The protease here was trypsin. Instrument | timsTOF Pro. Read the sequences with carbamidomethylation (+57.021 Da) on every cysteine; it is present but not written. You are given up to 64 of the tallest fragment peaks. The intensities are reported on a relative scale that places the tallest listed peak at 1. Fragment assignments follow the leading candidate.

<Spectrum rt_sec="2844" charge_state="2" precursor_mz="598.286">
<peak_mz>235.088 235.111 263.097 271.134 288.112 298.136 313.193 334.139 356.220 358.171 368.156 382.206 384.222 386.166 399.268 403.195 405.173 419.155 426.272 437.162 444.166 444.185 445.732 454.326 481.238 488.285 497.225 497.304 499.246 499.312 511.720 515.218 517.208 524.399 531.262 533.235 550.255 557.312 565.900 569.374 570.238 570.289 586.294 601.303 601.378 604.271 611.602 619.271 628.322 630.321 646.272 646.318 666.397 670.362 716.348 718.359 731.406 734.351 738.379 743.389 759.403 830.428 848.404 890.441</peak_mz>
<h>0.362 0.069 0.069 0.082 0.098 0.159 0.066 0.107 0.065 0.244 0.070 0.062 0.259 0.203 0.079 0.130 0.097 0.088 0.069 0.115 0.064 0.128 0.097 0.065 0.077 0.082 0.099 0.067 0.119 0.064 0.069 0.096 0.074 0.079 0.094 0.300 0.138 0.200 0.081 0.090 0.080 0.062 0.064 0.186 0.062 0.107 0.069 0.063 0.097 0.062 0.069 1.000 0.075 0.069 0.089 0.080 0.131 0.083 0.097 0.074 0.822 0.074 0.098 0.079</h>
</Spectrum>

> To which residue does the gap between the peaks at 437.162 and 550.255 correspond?
A gap of 113.093 fits leucine or isoleucine (L/I), residue mass 113.084.

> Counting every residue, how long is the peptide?
Residue count: 12.

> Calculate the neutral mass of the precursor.
Evaluating 2 × (m/z − 1.00728) gives 1194.557 Da.

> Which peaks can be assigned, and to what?
235.09 -> y2 +SE, 437.16 -> y4 +MA, 550.26 -> y5 +L, 334.14 -> b3 +FDA, 405.17 -> b4 +A, 533.24 -> b6 +GA, 646.32 -> b7 +I, 759.40 -> b8 +L, 890.44 -> b9 +M, 419.16 -> y4-18, 444.19 -> b5-18, 515.22 -> b6-18, 235.11 -> a2, 731.41 -> a8

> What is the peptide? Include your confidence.
FDAAGAILMASE
Confidence: firm
Alternatives: none close

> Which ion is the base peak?
The peak at m/z 646.318 belongs to b7, i.e. the first 7 residues (FDAAGAI), charge 1+.

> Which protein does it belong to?
Isovaleryl-CoA dehydrogenase, mitochondrial (CCNA_02254, A0A0H3C9D3), residues 320 to 331.

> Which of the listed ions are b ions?
b3, b4, b6, b7, b8 and b9.

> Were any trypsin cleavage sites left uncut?
None were missed.